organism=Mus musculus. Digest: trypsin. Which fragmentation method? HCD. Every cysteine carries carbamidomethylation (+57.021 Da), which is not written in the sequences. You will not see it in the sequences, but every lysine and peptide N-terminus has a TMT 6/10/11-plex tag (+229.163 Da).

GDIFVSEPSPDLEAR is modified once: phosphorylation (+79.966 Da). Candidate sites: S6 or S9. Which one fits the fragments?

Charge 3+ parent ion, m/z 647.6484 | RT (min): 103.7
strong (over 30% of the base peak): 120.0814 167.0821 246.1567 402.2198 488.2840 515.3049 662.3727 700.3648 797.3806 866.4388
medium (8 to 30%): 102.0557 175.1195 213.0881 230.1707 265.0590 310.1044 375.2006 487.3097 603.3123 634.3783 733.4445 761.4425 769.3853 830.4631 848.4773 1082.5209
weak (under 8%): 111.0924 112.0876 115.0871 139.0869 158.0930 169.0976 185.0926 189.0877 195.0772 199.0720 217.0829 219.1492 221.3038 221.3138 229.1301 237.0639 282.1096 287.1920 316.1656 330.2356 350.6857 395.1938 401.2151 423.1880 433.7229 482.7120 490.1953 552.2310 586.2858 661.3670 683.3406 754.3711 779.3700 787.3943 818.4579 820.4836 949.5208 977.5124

Agreement with y8++ at 482.7120, b6 at 848.4773 and b7 at 977.5124 is found for S9 but not for S6. The site turns out to be S9: GDIFVSEPS[Phospho]PDLEAR.

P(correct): 99%
Ions assigned:
| m/z | ion |
|---|---|
| 102.0557 | imm(E) |
| 112.0876 | imm(R-NH3) |
| 120.0814 | imm(F) |
| 158.0930 | y1-NH3 |
| 175.1195 | y1 |
| 185.0926 | PD-CO internal |
| 189.0877 | SE-CO internal |
| 199.0720 | SE-H2O internal |
| 213.0881 | PD internal |
| 217.0829 | SE internal |
| 229.1301 | y2-NH3 |
| 230.1707 | cleaved tag |
| 237.0639 | PS[Phospho]-CO internal |
| 246.1567 | y2 |
| 265.0590 | PS[Phospho] internal |
| 287.1920 | b1 |
| 350.6857 | y6++ |
| 375.2006 | y3 |
| 402.2198 | b2 |
| 433.7229 | y8-H3PO4++ |
| 482.7120 | y8++ |
| 487.3097 | a3 |
| 488.2840 | y4 |
| 515.3049 | b3 |
| 586.2858 | y5-NH3 |
| 603.3123 | y5 |
| 634.3783 | a4 |
| 662.3727 | b4 |
| 683.3406 | y6-NH3 |
| 700.3648 | y6 |
| 733.4445 | a5 |
| 761.4425 | b5 |
| 769.3853 | y7-H3PO4 |
| 820.4836 | a6 |
| 830.4631 | b6-H2O |
| 848.4773 | b6 |
| 866.4388 | y8-H3PO4 |
| 949.5208 | a7 |
| 977.5124 | b7 |
| 1082.5209 | y10-H3PO4 |